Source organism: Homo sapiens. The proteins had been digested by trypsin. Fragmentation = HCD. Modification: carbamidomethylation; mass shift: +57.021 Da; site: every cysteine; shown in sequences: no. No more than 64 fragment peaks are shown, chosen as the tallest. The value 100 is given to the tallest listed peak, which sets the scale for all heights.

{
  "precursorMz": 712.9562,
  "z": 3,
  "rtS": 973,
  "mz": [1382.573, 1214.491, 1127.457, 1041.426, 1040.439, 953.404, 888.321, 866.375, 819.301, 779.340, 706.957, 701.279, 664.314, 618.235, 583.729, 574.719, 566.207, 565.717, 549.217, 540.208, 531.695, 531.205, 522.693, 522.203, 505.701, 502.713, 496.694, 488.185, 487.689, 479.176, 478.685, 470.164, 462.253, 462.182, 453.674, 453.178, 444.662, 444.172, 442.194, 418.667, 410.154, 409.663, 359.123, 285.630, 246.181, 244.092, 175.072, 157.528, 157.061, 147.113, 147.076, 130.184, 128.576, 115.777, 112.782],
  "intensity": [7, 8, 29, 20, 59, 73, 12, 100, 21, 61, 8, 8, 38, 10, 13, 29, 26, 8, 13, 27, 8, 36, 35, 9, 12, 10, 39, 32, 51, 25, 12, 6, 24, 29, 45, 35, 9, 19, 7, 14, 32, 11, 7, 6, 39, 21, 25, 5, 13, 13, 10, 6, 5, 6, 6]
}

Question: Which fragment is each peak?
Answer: 147.113 -> y1 +K | 246.181 -> y2 +V | 462.253 -> y4 +TD | 664.314 -> y6 +SD | 779.340 -> y7 +D | 866.375 -> y8 +S | 953.404 -> y9 +S | 1040.439 -> y10 +S | 1127.457 -> y11 +S | 1214.491 -> y12 +S | 418.667 -> b8^2+ | 462.182 -> b9^2+ +S | 505.701 -> b10^2+ +S | 549.217 -> b11^2+ +S | 442.194 -> b4-H2O | 819.301 -> b8-NH3 | 409.663 -> b8-H2O^2+ | 410.154 -> b8-NH3^2+ | 453.178 -> b9-H2O^2+ | 453.674 -> b9-NH3^2+ | 496.694 -> b10-H2O^2+ | 540.208 -> b11-H2O^2+ | 583.729 -> b12-H2O^2+ | 706.957 -> precursor-H2O^3+ | 147.076 -> internal SS-CO | 157.061 -> internal SS-H2O | 175.072 -> internal SS

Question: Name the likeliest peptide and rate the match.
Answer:
- QGHHSSSDSSSSSSDSDTDVK [0.99]